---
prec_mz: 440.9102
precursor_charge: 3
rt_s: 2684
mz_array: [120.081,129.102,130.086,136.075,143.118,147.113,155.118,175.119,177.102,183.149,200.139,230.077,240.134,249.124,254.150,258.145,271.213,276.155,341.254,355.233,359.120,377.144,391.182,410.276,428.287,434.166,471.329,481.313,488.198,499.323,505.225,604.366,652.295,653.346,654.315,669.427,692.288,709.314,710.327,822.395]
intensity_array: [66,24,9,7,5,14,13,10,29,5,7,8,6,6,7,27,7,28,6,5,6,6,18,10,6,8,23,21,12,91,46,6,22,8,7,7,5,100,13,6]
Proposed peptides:
  KVLSALGFNDEK	0.99
Theoretical neutral mass: 1319.7085 Da
Precursor error: +0.2 ppm
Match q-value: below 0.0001
From protein: Clp R domain-containing protein (KIW84_013161, A0A9D5BJM7)
Position in protein: 217-228
Peaks accounted for:
mz,ion
147.11,y1 +K
276.16,y2 +E
391.18,y3 +D
505.23,y4 +N
652.30,y5 +F
709.31,y6 +G
822.40,y7 +L
341.25,b3 +KVL
428.29,b4 +S
499.32,b5 +A
669.43,b7 +LG
129.10,y1-H2O
130.09,y1-NH3
258.15,y2-H2O
488.20,y4-NH3
692.29,y6-NH3
410.28,b4-H2O
481.31,b5-H2O
471.33,a5
230.08,ND internal
359.12,NDE internal
377.14,FND internal
434.17,GFND internal
120.08,immonium F

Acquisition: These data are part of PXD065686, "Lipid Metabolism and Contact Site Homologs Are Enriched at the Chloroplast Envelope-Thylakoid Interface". In terms of species, the sample is from Lathyrus oleraceus. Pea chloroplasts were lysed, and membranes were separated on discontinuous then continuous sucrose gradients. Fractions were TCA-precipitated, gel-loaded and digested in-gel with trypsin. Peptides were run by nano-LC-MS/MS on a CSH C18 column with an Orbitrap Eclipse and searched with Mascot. Conditions of this sample: material: chloroplast membrane fraction; extract: sucrose gradient membrane fraction, in-gel tryptic digest. Proteolysis: trypsin. The instrument was Orbitrap Eclipse.